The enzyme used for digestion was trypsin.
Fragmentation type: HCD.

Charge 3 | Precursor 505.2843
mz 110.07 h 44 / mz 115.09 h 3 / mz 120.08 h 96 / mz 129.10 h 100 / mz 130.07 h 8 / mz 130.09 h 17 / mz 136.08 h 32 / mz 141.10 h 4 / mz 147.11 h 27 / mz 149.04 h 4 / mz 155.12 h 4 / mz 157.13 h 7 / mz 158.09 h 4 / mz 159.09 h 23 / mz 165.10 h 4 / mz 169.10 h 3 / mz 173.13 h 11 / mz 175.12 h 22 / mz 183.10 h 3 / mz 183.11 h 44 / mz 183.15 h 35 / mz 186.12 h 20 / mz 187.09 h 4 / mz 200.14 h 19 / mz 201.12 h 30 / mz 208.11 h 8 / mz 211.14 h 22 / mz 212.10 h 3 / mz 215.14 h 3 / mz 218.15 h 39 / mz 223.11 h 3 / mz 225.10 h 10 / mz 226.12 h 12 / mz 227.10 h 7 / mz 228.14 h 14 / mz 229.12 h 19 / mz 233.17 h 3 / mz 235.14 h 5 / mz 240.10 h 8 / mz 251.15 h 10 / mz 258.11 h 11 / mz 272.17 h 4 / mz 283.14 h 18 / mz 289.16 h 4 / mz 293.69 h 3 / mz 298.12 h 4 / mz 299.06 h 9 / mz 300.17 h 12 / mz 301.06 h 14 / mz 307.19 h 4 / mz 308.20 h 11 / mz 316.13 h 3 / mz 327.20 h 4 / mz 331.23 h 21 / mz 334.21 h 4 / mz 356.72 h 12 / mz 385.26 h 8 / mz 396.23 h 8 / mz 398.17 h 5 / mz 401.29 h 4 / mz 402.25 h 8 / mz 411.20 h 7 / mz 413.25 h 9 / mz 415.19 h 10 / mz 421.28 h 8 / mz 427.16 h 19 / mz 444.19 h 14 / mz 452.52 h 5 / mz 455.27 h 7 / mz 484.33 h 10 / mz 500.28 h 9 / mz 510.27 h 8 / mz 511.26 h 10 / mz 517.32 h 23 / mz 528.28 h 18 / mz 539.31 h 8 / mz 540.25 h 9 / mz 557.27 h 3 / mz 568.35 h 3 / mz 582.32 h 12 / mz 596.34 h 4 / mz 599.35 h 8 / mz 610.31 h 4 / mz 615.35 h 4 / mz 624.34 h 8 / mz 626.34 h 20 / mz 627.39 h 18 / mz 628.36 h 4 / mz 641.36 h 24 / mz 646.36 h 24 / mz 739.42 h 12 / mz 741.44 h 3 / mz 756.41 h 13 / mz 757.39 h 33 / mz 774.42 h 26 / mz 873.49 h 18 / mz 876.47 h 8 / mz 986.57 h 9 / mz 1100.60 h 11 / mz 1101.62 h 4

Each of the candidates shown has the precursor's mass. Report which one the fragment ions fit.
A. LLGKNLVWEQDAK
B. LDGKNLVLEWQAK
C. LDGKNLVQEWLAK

C = LDGKNLVQEWLAK.

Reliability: very high
Ions assigned:
  129.10 y1-H2O
  130.09 y1-NH3
  147.11 y1
  159.09 imm(W)
  200.14 y2-H2O
  201.12 a2
  218.15 y2
  229.12 b2
  300.17 int(GKN)
  327.20 int(NLV)
  331.23 y3
  396.23 b4-H2O
  413.25 int(GKNL)
  415.19 int(DGKN)
  444.19 int(QEW)
  455.27 int(NLVQ)
  500.28 y4-NH3
  510.27 b5-H2O
  511.26 b5-NH3
  517.32 y4
  528.28 b5
  557.27 int(QEWL)
  624.34 b6-NH3
  641.36 b6
  646.36 y5
  756.41 y6-H2O
  757.39 y6-NH3
  774.42 y6
  873.49 y7
  986.57 y8
  1100.60 y9